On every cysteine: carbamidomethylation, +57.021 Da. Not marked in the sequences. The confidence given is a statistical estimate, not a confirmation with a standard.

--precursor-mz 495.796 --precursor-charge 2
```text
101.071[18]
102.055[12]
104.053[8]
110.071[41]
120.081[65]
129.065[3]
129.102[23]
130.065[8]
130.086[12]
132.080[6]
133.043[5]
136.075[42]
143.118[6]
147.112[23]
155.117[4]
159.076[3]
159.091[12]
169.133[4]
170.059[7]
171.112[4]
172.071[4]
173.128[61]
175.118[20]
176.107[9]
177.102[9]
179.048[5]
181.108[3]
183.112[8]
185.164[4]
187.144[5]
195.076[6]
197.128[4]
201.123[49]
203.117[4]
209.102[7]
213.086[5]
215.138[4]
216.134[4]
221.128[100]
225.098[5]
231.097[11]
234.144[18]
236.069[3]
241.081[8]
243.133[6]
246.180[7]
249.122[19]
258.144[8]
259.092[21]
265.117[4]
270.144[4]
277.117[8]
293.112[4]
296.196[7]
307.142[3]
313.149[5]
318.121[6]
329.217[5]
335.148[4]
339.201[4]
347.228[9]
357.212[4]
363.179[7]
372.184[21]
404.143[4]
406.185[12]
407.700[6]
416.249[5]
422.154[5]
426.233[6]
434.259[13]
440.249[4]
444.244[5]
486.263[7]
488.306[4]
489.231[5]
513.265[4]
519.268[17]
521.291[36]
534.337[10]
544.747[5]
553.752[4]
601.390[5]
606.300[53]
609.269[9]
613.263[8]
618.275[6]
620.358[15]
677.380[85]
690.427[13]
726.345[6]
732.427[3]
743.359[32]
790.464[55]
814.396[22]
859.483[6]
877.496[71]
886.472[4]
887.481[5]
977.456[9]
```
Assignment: ISLGVSSLSK
Confidence: very strong, 99%
Mods: none; Formula: C43H79N11O15; Calculated mass: 989.5757 Da; Bonds covered: 9 of 9; Protein match: Glyoxalase domain-containing protein 4-like (LOC116293620, A0A6P8HPE6); Precursor neutral mass: 989.577 Da; Residues the ladder does not order: none
Explained peaks: {"y1-H2O": 129.102, "y1-NH3": 130.086, "y1": 147.112, "a2": 173.128, "b2-H2O": 183.112, "b2": 201.123, "y2-H2O": 216.134, "y2": 234.144, "int SLG": 258.144, "b3-H2O": 296.196, "y3-H2O": 329.217, "y3": 347.228, "int SLGV": 357.212, "y4-H2O": 416.249, "y4": 434.259, "y5": 521.291, "y6": 620.358, "y7": 677.380, "y8": 790.464, "y9-H2O": 859.483, "y9": 877.496}

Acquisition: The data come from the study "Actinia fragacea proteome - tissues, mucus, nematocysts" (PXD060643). The analysed material came from Actinia fragacea. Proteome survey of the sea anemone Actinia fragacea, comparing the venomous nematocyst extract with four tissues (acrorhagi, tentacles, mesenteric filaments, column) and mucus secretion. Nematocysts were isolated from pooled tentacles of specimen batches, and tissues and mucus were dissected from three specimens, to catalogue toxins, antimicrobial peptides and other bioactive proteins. Conditions of this sample: material: nematocysts; extract: SDT buffer protein extract, trypsin digest. Peptides were generated by digestion with trypsin. Source instrument: Q Exactive HF.